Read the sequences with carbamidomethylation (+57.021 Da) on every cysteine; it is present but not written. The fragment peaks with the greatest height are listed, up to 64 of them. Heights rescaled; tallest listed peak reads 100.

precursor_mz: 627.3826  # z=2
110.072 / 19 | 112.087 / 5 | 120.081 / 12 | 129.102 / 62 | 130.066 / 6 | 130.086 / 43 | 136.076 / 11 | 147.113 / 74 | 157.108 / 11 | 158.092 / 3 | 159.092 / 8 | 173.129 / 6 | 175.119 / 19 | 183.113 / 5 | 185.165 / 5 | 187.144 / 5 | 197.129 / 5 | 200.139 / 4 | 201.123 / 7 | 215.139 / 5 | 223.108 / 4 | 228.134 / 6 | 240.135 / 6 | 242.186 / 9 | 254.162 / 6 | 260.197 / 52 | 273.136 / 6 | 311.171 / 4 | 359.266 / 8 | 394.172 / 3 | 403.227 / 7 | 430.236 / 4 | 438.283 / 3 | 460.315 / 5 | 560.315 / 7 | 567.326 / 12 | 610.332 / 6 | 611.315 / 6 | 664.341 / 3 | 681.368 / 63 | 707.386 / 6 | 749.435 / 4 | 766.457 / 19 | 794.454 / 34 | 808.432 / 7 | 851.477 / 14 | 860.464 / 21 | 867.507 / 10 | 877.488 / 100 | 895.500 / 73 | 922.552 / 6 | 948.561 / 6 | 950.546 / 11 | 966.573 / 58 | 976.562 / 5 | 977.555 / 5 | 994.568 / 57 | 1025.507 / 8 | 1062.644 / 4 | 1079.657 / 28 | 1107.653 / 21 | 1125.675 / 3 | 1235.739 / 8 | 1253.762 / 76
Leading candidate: RPLAENITVLK, probability 0.99
Modifications: none; Molecular formula: C56H100N16O16; Calculated monoisotopic mass: 1252.7503 Da; Error: +0.3 ppm; Backbone bonds with an ion: 8 of 10; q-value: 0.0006
Ion assignments:
imm R-NH3: 112.09
y1-H2O+: 129.10
y1-NH3+: 130.09
y1+: 147.11
TV-CO internal: 173.13
TV-H2O internal: 183.11
IT-CO internal: 187.14
IT-H2O internal: 197.13
NI-CO internal: 200.14
TV internal: 201.12
IT internal: 215.14
NI internal: 228.13
y2-H2O+: 242.19
b2+: 254.16
y2+: 260.20
y3+: 359.27
b4+: 438.28
y4+: 460.32
b5+: 567.33
b6-NH3+: 664.34
b6+: 681.37
a7+: 766.46
b7+: 794.45
a8+: 867.51
b8-H2O+: 877.49
b8+: 895.50
a9+: 966.57
b9-H2O+: 976.56
b9+: 994.57
a10+: 1079.66
b10+: 1107.65
parent+: 1253.76

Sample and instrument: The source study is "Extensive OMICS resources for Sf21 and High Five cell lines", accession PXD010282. Species in the dataset: Spodoptera frugiperda and Trichoplusia ni. The sample: strain: Sf21; material: cells; extract: tryptic peptides, high pH reversed-phase prefractionated; method: MaxQuant Andromeda peak list, HCD FTMS. For digestion, trypsin was used. These are deconvoluted peaks, so an ion of higher charge, the precursor included, can appear at its 1+ m/z.